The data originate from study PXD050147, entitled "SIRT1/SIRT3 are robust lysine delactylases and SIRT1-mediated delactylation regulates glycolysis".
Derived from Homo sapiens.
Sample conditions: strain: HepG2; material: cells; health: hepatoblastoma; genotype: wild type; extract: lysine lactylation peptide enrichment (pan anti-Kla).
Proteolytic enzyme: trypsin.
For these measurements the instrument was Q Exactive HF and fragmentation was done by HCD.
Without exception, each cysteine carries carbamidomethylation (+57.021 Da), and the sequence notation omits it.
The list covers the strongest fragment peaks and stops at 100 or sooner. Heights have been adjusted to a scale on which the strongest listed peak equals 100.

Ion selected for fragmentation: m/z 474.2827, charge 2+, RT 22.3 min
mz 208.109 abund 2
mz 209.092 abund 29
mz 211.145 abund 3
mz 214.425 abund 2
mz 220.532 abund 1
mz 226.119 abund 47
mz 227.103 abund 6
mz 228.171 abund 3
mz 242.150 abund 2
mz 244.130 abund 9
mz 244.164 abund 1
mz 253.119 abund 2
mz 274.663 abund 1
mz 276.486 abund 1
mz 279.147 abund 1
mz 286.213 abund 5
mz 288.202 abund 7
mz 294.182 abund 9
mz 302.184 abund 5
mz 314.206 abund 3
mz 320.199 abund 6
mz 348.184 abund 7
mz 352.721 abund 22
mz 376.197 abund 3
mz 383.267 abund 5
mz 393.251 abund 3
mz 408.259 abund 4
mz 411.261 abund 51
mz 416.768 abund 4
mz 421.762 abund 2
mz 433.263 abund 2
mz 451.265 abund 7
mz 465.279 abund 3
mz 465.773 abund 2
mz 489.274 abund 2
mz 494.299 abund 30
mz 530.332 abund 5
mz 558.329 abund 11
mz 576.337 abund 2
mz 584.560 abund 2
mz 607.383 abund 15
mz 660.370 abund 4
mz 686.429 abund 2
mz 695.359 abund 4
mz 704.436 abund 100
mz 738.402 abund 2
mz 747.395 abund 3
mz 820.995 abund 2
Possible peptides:
  DKPLK[Lactyl]FK 90%
Formula: C45H74N10O12 | Precursor error: +2.2 ppm | Cleavages seen: 5 of 6 | Protein match: Methyl-CpG-binding protein 2 (MECP2, P51608) | Taxon: Homo sapiens | Neutral mass: 946.551 Da | Stretches of unproven order: F6-K7
Fragment matches: 211.145 int(PL), 226.119 b2-18, 227.103 b2-17, 244.130 b2, 286.213 int(LK[Lactyl]-28), 294.182 y2, 314.206 int(LK[Lactyl]), 352.721 y5^2+, 408.259 y6-17^2+, 411.261 int(PLK[Lactyl]), 416.768 y6^2+, 465.279 prec-18^2+, 465.773 prec-17^2+, 494.299 y3, 558.329 int(PLK[Lactyl]F), 607.383 y4, 704.436 y5